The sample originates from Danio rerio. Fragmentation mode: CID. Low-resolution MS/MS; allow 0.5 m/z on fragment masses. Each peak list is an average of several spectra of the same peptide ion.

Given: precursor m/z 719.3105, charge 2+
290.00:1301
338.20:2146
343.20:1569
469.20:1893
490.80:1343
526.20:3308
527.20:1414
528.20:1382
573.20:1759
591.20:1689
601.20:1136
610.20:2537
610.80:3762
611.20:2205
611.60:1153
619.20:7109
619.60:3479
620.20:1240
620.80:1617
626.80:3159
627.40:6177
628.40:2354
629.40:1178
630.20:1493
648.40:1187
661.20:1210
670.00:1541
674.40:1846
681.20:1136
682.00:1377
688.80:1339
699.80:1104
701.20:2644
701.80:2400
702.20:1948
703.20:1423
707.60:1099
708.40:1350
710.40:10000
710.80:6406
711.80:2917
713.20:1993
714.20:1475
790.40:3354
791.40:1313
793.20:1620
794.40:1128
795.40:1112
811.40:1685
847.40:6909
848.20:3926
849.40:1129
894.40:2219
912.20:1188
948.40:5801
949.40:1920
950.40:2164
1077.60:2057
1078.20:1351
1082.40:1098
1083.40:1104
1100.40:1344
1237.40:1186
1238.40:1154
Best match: VTC(+57.02)ETGYTGMYR (high)
Elemental formula: C60H92N16O21S2; Calculated monoisotopic mass: 1436.6064 Da; Bonds covered: 10 of 11
Assigned peaks:
m/z 338.20: y2
m/z 343.20: b3-H2O
m/z 469.20: y3
m/z 526.20: y4
m/z 527.20: y4 M+1
m/z 573.20: b5-H2O
m/z 591.20: b5
m/z 619.20: y10^2
m/z 627.40: y5
m/z 628.40: y5 M+1
m/z 630.20: b6-H2O
m/z 648.40: b6
m/z 670.00: y11^2
m/z 710.40: parent-H2O^2
m/z 790.40: y6
m/z 791.40: y6 M+1
m/z 811.40: b7
m/z 847.40: y7
m/z 894.40: b8-H2O
m/z 912.20: b8
m/z 948.40: y8
m/z 949.40: y8 M+1
m/z 1077.60: y9
m/z 1082.40: b10-H2O
m/z 1100.40: b10
m/z 1237.40: y10
m/z 1238.40: y10 M+1